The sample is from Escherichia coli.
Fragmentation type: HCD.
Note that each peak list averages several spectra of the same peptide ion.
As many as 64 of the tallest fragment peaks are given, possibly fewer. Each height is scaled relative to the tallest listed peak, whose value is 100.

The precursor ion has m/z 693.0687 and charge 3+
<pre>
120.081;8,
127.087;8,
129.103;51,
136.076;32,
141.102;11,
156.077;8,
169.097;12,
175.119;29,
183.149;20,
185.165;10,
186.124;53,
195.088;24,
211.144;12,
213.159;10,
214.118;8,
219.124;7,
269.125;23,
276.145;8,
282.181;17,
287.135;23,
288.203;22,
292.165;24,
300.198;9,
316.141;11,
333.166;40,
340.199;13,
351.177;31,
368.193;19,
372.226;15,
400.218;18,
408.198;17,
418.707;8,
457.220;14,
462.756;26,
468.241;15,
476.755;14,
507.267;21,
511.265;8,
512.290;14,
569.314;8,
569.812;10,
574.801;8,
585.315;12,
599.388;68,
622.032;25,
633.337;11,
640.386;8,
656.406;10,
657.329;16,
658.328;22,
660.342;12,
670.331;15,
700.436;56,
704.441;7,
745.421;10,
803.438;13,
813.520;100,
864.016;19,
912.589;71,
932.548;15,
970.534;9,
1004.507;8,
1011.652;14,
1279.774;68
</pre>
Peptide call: NVHGVYKPGNVVLTPTILR
How sure: firm, 99%
Modifications: none; Molecular formula: C95H157N27O25; Matched intensity: 67%; Bonds covered: 14 of 18; Protein: Fructose-bisphosphate aldolase class 2 (fbaA, P0AB71); Species: Escherichia coli; Residues whose order the peaks leave open: N1-V2, P8-G9, P15-I17
Identified fragments: {"y7": 813.52, "y8": 912.59, "y5": 599.39, "y12": 1279.77, "y6": 700.44, "a2": 186.12, "b3-18": 333.17, "immonium Y": 136.08, "b3": 351.18, "y1": 175.12, "y17(3+)": 622.03, "int YK": 292.17, "int HG": 195.09, "int PGN": 269.13, "y2": 288.20, "b5": 507.27, "y16(2+)": 864.02, "int PGNV": 368.19, "b4": 408.20, "b9-17(2+)": 468.24, "b6": 670.33, "y17(2+)": 932.55, "int HGVY": 457.22, "y9": 1011.65, "b9(2+)": 476.76, "int VL-28": 185.17, "int VL": 213.16, "y5(2+)": 300.20, "y12(2+)": 640.39, "b11-17(2+)": 574.80, "b2": 214.12, "y13(2+)": 704.44}